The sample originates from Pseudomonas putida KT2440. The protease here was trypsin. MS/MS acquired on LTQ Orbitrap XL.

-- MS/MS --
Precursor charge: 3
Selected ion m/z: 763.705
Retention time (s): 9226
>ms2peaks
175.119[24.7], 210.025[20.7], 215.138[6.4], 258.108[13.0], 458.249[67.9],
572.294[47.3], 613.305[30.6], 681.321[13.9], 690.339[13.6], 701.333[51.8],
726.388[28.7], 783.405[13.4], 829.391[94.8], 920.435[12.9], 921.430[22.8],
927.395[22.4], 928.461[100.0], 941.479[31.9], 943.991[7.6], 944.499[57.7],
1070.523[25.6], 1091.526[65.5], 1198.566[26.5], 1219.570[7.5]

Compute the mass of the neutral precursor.
2288.093 Da, which is the difference m/z − 1.00728 multiplied by 3.

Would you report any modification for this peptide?
No, none.

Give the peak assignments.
[(175.119, "y1+"), (458.249, "y3+"), (572.294, "y4+"), (701.333, "y5+"), (829.391, "y6+"), (928.461, "y7+"), (1091.526, "y8+"), (1219.570, "y9+"), (613.305, "b6+"), (726.388, "b7+"), (783.405, "b8+"), (941.479, "b10+"), (1070.523, "b11+"), (1198.566, "b12+"), (681.321, "b13++"), (258.108, "internal EQ")]

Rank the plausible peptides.
ERGQAALGSAEQYVQENPWR, very high, 99%

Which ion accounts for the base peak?
m/z 928.461 is y7+: the last 7 residues (VQENPWR), charge 1+.

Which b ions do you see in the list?
b6, b7, b8, b10, b11, b12 and b13.

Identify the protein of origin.
DUF883 domain-containing protein (PP_2105, Q88L30), residues 66 to 85.